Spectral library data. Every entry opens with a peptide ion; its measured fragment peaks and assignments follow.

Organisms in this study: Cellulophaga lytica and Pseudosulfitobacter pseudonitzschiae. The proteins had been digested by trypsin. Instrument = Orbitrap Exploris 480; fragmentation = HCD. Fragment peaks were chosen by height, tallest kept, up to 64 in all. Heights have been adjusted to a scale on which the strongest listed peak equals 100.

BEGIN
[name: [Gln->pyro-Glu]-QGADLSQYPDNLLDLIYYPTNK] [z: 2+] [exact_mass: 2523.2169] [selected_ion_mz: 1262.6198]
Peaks
• 459.257 → 100 "y4"
• 355.125 → 56 "b4"
• 468.209 → 52 "b5"
• 622.320 → 42 "y5"
• 440.215 → 39 "a5"
• 846.364 → 37 "b8"
• 785.384 → 34 "y6"
• 1678.883 → 28 "y14"
• 555.242 → 21 "b6"
• 537.228 → 18 "b6-H2O"
• 668.324 → 17 "int PDNLLD"
• 1254.175 → 14
• 1057.556 → 12
• 894.483 → 11
• 665.293 → 11 "b7-H2O"
• 781.406 → 11
• 898.472 → 10 "y7"
• 261.156 → 10 "y2"
• 441.247 → 10 "y4-H2O"
• 1126.571 → 9 "y9"
• 1011.548 → 9 "y8"
• 1240.667 → 8 "y10 isotope"
• 1220.620 → 8
• 1285.571 → 8 "b12"
• 1239.653 → 7 "y10"
• 771.433 → 7
• 1253.685 → 7
• 401.166 → 7
• 683.302 → 7 "b7"
• 831.393 → 7
• 136.076 → 6 "imm(Y)"
• 764.385 → 6
• 1841.940 → 6 "y15"
• 442.233 → 6 "y4-NH3"
• 129.102 → 6 "y1-H2O"
• 603.279 → 6
• 327.130 → 6 "a4"
• 921.471 → 5 "y15 2+"
• 216.099 → 5 "int SQ"
• 1383.662 → 5
• 877.468 → 5
• 514.247 → 5
• 140.306 → 5
• 828.358 → 5 "b8-H2O"
• 422.200 → 5
• 840.424 → 5
• 1040.526 → 4
• 553.294 → 4
• 1205.625 → 4
• 605.288 → 4 "y5-NH3"
• 1204.600 → 4
• 214.072 → 4
• 1211.621 → 4
• 1063.577 → 4
• 201.123 → 4 "int LS"
• 140.361 → 4
• 949.986 → 4
• 650.312 → 4
• 1709.887 → 4
• 1187.599 → 4
• 1256.952 → 4
• 1352.747 → 4 "y11"
• 1353.720 → 3
• 944.465 → 3
END
Estimated confidence: firm, 99%

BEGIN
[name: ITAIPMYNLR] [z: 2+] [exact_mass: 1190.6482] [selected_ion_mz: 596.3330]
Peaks
• 793.403 → 100 "y6"
• 268.166 → 40 "b3-H2O"
• 977.525 → 15 "y8"
• 197.129 → 15 "b2-H2O"
• 286.176 → 11 "b3"
• 397.205 → 10 "y6 2+"
• 371.266 → 7 "a4"
• 215.139 → 7 "b2"
• 187.144 → 7 "a2"
• 1078.569 → 5 "y9"
• 906.488 → 5 "y7"
• 157.134 → 4
• 776.380 → 4 "y6-NH3"
• 696.351 → 4 "y5"
• 565.311 → 3 "y4"
• 175.119 → 2 "y1"
• 399.262 → 2 "b4"
• 142.122 → 2
• 129.102 → 2
• 173.093 → 1 "int TA"
• 506.208 → 1 "int PMYN"
• 453.746 → 1 "y7 2+"
• 223.145 → 1
• 201.105 → 1
END
Estimated confidence: firm, 99%

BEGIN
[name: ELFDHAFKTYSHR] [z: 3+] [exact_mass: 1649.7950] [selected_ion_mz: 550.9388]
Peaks
• 215.139 → 100 "a2"
• 704.842 → 94 "y11 2+"
• 544.936 → 83 "p-H2O 3+"
• 663.321 → 81 "y5"
• 562.274 → 64 "y4"
• 573.795 → 63 "y9 2+"
• 120.081 → 60 "imm(F)"
• 399.210 → 54 "y3"
• 129.102 → 47
• 631.308 → 43 "y10 2+"
• 197.129 → 38
• 696.324 → 32 "y11-NH3 2+"
• 175.119 → 32 "y1"
• 695.823 → 31
• 938.488 → 29 "y7"
• 695.316 → 29 "b6-H2O"
• 505.265 → 28 "y8 2+"
• 538.933 → 27
• 842.383 → 26 "b7-H2O"
• 234.124 → 25
• 471.203 → 23 "int FDHA"
• 1009.528 → 23 "y8"
• 136.076 → 23 "imm(Y)"
• 791.413 → 22 "y6"
• 110.071 → 22 "imm(H)"
• 941.418 → 22
• 624.278 → 19 "b5-H2O"
• 858.397 → 19
• 470.231 → 18 "y11 3+"
• 400.161 → 17 "int FDH"
• 323.160 → 16 "y5-H2O 2+"
• 761.382 → 16 "y12 2+"
• 332.165 → 15 "y5 2+"
• 615.315 → 14
• 225.123 → 14 "b2-H2O"
• 243.135 → 13 "b2"
• 536.269 → 13 "b9-H2O 2+"
• 102.055 → 13 "a1"
• 618.268 → 13
• 505.752 → 12
• 367.198 → 12
• 237.124 → 11
• 970.481 → 11 "b8-H2O"
• 209.103 → 11 "int HA"
• 468.243 → 10
• 616.772 → 10
• 596.278 → 10
• 526.731 → 10
• 767.368 → 10
• 253.094 → 10 "int DH"
• 312.179 → 9 "y2"
• 652.322 → 9
• 204.135 → 9
• 324.131 → 9 "int DHA"
• 396.213 → 8 "y6 2+"
• 421.202 → 8
• 527.259 → 8
• 507.923 → 8 "y12 3+"
• 382.866 → 8
• 645.308 → 7 "y5-H2O"
• 129.066 → 7
• 217.097 → 7
• 667.320 → 7
• 535.242 → 7
END
Estimated confidence: firm, 99%

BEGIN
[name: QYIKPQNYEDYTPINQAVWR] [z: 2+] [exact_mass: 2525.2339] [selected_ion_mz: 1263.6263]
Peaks
• 1255.119 → 100 "p-NH3 2+"
• 129.102 → 34
• 292.129 → 32 "b2"
• 405.213 → 29 "b3"
• 983.544 → 26 "y8"
• 1254.625 → 23 "p-H2O 2+"
• 1993.950 → 20 "y16"
• 1061.529 → 18 "y17 2+"
• 1247.646 → 18 "y10"
• 997.974 → 13 "y16 2+ isotope"
• 242.187 → 13 "int IK"
• 1062.510 → 11
• 1246.606 → 10
• 1084.591 → 9 "y9"
• 997.474 → 9 "y16 2+"
• 264.134 → 9 "a2"
• 515.298 → 9 "b4-H2O"
• 387.202 → 8 "b3-H2O"
• 1118.563 → 8
• 274.119 → 7 "b2-H2O"
• 361.199 → 7 "y2"
• 1362.687 → 7 "y11"
• 1491.718 → 6 "y12"
• 175.119 → 6 "y1"
• 1118.073 → 5 "y18 2+"
• 773.408 → 5 "y6"
• 1246.122 → 5
• 139.519 → 4
• 533.310 → 4 "b4"
• 1279.590 → 4 "b10"
• 531.304 → 4 "y4"
• 516.295 → 4
• 140.465 → 4
• 1053.019 → 3 "y17-NH3 2+"
• 139.464 → 3
• 1654.800 → 3 "y13"
• 1769.836 → 3
• 1768.883 → 3
• 460.265 → 3 "y3"
• 388.196 → 3
• 226.118 → 3 "int PQ"
• 747.292 → 3 "int PQNYED"
• 659.364 → 3 "y5"
• 1200.087 → 2
• 988.951 → 2 "y16-NH3 2+"
• 741.397 → 2 "b6-NH3"
• 1526.691 → 2 "b12-NH3"
• 247.107 → 2
• 139.504 → 2
• 632.275 → 2
• 1018.497 → 2 "b8-NH3"
• 340.163 → 2 "int PQN"
• 140.521 → 2
• 630.361 → 2 "b5"
• 139.575 → 2
• 1261.595 → 2 "b10-H2O"
• 699.398 → 2
• 1543.703 → 2 "b12"
• 1139.505 → 2
• 1052.513 → 2 "y17-H2O 2+"
• 140.409 → 2
• 377.220 → 2 "a3"
• 758.418 → 1 "b6"
• 503.226 → 1 "int PQNY"
END
Estimated confidence: firm, 99%